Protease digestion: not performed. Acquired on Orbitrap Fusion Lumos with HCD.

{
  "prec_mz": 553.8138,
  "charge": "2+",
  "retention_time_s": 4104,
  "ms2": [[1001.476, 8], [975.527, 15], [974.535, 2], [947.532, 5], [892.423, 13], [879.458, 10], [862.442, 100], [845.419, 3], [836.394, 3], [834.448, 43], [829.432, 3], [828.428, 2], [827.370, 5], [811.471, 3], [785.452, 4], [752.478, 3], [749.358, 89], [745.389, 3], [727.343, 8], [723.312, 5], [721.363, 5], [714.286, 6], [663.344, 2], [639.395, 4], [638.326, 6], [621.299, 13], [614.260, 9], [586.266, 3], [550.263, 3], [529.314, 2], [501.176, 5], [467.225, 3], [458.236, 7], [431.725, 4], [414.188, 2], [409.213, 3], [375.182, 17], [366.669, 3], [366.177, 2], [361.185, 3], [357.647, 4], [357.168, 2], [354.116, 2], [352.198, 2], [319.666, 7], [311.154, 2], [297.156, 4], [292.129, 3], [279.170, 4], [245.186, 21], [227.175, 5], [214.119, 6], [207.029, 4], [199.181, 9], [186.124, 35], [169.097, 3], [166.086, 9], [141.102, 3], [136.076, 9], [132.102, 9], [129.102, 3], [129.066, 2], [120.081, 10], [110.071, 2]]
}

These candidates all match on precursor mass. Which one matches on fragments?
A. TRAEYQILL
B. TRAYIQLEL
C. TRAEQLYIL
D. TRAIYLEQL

Best fit: A
Number of matched b and y ions: 10 for A, 2 for B, 6 for C and 2 for D.

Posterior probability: 98%
Fragment annotation:
- y1, 132.10
- imm Y, 136.08
- y2-18, 227.18
- y2, 245.19
- internal YQ, 292.13
- b5(2+), 311.15
- b6-18(2+), 366.18
- b6-17(2+), 366.67
- b6(2+), 375.18
- b7(2+), 431.73
- b4, 458.24
- b5, 621.30
- a6, 721.36
- b6, 749.36
- a7, 834.45
- b7-17, 845.42
- b7, 862.44
- a8, 947.53
- b8, 975.53